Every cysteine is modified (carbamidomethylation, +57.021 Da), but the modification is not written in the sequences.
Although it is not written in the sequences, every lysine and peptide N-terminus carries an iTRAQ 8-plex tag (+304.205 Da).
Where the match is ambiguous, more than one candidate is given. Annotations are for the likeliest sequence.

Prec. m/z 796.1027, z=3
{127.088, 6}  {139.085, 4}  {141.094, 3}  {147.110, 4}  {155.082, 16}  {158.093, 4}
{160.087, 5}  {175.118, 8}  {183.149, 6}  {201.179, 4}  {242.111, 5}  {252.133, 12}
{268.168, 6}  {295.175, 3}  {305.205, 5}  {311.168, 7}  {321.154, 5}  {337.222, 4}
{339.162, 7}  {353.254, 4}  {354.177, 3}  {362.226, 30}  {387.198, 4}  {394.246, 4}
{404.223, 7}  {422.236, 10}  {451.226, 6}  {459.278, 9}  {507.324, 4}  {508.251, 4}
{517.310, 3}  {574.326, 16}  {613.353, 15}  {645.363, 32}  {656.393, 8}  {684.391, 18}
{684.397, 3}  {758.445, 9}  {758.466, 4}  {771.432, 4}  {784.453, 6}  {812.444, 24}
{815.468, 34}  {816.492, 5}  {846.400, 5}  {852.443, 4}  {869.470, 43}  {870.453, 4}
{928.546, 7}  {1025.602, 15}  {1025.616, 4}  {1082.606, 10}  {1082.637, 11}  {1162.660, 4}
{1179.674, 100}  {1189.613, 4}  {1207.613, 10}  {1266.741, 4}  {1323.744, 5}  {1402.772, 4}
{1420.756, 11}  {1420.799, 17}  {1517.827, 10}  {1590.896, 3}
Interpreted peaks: 175.118 (y1+ +R) | 404.223 (y4+ +TGA) | 517.310 (y5+ +L) | 574.326 (y6+ +G) | 645.363 (y7+ +A) | 758.445 (y8+ +I) | 815.468 (y9+ +G) | 928.546 (y10+ +L) | 1025.616 (y11+ +P) | 1082.637 (y12+ +G) | 1179.674 (y13+ +P) | 1266.741 (y14+ +S) | 1323.744 (y15+ +G) | 1420.799 (y16+ +P) | 1517.827 (y17+ +P) | 362.226 (b1+ +G) | 459.278 (b2+ +P) | 613.353 (b4+ +PG) | 684.397 (b5+ +A) | 812.444 (b6+ +Q) | 869.470 (b7+ +G) | 1207.613 (b11+) | 158.093 (y1-NH3+) | 387.198 (y4-NH3+) | 1162.660 (y13-NH3+) | 1402.772 (y16-H2O+) | 852.443 (b7-NH3+) | 1189.613 (b11-H2O+) | 784.453 (a6+) | 155.082 (PG internal) | 242.111 (PGS internal) | 252.133 (PPG internal) | 339.162 (PPGS internal) | 354.177 (PGAQ internal) | 422.236 (PGPLG internal) | 451.226 (PPGAQ internal) | 508.251 (PPGAQG internal)
Top candidate: GPPGAQGPPGSPGPLGIAGLTGAR (confidence 99%)
Formula: C98[13C]7H172N31[15N]O31
Precursor mass error: -8.7 ppm
Intensity explained: 76%
Cleavages seen: 20 of 23
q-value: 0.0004
Protein: Collagen alpha-1(III) chain (Col3a1, P08121)
Protein positions: 932-955
Precursor neutral mass: 2385.286 Da
Stretches of unproven order: P3-G4, T21-A23

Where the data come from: Sample: Mus musculus. Conditions of this sample: material: cultured fibroblast cells; time: 24 h treatment; medium: DMEM with 10% fetal bovine serum; mixed in run: normal NIH-3T3 and Ras-transformed NIH-3T3 cells treated with vehicle (DMSO), geldanamycin, PU-H71 or pochoxime A. Cleaved with trypsin. Acquired on TripleTOF 5600.